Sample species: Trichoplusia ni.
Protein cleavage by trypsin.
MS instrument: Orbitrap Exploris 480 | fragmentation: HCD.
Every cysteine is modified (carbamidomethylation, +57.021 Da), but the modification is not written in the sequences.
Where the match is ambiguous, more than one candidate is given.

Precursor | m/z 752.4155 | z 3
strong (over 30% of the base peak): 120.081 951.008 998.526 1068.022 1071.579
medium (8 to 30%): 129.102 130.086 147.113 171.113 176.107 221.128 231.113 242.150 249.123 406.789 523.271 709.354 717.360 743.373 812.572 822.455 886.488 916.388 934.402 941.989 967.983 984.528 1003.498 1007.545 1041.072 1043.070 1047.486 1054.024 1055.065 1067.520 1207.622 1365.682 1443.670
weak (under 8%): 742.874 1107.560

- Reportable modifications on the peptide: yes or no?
  None.

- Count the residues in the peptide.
  It contains 20 residues.

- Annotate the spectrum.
  129.102 [y1-H2O] | 130.086 [y1-NH3] | 147.113 [y1] | 171.113 [b2] | 242.150 [b3] | 406.789 [y7^2] | 812.572 [y7] | 822.455 [y14^2] | 886.488 [y15^2] | 941.989 [b17^2] | 951.008 [y16^2] | 998.526 [b18^2] | 1007.545 [y17^2] | 1043.070 [y18^2] | 1055.065 [b19^2] | 1071.579 [y19^2] | 1443.670 [b13]

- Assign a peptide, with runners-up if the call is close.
  IGAIEQSTRDEQDVRLALIK
Assignment confidence: secure, 99%